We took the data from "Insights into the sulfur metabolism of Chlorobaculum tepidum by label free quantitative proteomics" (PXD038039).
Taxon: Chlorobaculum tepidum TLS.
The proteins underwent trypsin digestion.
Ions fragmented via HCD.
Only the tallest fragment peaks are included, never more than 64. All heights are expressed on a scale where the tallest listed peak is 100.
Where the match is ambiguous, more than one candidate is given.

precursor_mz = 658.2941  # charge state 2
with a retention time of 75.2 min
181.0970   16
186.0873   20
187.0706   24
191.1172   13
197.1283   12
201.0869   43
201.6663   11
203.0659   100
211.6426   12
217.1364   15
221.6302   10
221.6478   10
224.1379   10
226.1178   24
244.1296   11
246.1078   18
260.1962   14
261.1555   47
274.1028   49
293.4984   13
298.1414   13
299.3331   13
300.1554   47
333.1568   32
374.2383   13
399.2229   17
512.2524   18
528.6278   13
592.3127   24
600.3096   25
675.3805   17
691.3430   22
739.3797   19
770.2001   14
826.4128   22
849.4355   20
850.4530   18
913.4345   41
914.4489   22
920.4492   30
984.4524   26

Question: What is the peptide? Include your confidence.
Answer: SDAESSFM(ox)ALNK 99%

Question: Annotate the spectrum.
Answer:
mz,ion
203.0659,b2
244.1296,y2-NH3
246.1078,a3
261.1555,y2
274.1028,b3
374.2383,y3
592.3127,y5
675.3805,y6-CH4SO
739.3797,y6
826.4128,y7

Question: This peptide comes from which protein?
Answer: Phenylalanine--tRNA ligase beta subunit (pheT, Q8KEF9), residues 281 to 292.

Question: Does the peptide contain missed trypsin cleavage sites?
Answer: No site was missed.

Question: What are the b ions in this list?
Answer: b2 and b3.